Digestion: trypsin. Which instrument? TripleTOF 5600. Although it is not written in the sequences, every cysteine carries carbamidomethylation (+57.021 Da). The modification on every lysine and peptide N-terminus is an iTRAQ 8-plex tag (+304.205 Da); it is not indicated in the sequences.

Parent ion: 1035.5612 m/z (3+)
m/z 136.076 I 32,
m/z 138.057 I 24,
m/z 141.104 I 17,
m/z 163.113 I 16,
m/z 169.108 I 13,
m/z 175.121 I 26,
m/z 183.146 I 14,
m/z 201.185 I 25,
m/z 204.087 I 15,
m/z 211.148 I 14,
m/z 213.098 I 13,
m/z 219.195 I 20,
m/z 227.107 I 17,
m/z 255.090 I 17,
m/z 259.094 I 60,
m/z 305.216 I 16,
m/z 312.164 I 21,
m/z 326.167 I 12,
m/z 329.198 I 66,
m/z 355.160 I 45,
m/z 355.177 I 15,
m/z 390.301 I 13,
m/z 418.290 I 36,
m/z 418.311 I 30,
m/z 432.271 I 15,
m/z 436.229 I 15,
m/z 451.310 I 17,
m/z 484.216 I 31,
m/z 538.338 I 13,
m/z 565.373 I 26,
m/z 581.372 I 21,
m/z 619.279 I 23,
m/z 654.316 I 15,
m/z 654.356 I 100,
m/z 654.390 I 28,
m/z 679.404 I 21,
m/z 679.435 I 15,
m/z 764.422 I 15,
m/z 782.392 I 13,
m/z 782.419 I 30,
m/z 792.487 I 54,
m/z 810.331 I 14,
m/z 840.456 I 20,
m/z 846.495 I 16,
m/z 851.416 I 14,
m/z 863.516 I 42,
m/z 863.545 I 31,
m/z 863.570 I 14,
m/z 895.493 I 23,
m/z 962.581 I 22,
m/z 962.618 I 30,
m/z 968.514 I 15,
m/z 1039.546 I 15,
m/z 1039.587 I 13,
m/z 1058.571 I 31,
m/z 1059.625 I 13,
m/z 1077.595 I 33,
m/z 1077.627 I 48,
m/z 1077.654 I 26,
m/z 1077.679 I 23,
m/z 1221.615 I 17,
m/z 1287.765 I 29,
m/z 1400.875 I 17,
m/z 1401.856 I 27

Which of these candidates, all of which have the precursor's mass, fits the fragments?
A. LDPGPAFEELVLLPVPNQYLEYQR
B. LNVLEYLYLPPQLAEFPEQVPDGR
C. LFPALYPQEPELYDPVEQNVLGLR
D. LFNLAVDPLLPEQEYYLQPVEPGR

Answer: D
Totals of matched b and y ions: 2 for A, 2 for B, 3 for C and 15 for D.

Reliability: secure
Interpreted peaks: y1+ 175.121 | y3+ 329.198 | y6+ 654.356 | y7+ 782.419 | y8+ 895.493 | y9+ 1058.571 | y10+ 1221.615 | b1+ 418.290 | b2+ 565.373 | b3+ 679.404 | b4+ 792.487 | b5+ 863.516 | b6+ 962.581 | b7+ 1077.627 | b9+ 1287.765 | y3-NH3+ 312.164 | b5-NH3+ 846.495 | b7-H2O+ 1059.625 | a1+ 390.301 | internal-PEQ 355.160 | internal-PEQEYY 810.331 | Y immonium 136.076